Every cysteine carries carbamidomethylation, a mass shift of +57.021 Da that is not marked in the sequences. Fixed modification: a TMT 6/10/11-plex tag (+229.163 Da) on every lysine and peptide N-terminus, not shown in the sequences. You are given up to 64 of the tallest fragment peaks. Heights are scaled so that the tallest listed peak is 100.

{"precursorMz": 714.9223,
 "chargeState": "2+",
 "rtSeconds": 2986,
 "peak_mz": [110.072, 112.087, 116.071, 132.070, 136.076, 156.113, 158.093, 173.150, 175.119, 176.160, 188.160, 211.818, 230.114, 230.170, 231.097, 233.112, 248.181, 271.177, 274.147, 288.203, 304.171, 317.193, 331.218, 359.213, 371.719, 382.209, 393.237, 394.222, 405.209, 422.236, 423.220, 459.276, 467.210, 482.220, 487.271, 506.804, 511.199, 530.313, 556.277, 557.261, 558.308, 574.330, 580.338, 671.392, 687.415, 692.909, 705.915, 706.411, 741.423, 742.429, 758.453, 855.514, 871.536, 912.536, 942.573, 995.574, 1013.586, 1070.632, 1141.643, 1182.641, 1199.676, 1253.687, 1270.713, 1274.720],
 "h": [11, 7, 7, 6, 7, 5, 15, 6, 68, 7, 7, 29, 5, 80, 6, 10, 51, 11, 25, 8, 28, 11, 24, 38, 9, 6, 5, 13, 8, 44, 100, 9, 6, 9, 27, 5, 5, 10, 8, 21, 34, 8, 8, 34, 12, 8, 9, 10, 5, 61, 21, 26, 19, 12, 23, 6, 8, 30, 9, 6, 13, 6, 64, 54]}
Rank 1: EQALALGTQLR
Match confidence: 99%
Next best: none
Modifications: only the fixed ones; Theoretical neutral mass: 1427.8299 Da; Mass error: +0.1 ppm; Backbone bonds with an ion: 10 of 10; Stretches of unproven order: none
Fragment annotation:
112.087 imm(R-17)
158.093 y1-17
175.119 y1
230.114 internal-TQ
230.170 intact tag
271.177 y2-17
288.203 y2
331.218 a1
359.213 b1
459.276 a2
487.271 b2
530.313 a3
558.308 b3
574.330 y5
671.392 b4
687.415 y6
705.915 precursor-18^2
706.411 precursor-17^2
741.423 y7-17
742.429 b5
758.453 y7
855.514 b6
871.536 y8
912.536 b7
942.573 y9
995.574 b8-18
1013.586 b8
1070.632 y10
1141.643 b9

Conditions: Origin (species): Synechococcus elongatus PCC 7942 = FACHB-805. Conditions of this sample: strain: PCC 7942; method: TMT labelling, nanoLC-MS/MS Q Exactive HF-X, HCD DDA; mixed conditions: uninduced, 2 h induced, 4 h induced degron system (3 replicates each). The proteins underwent trypsin digestion.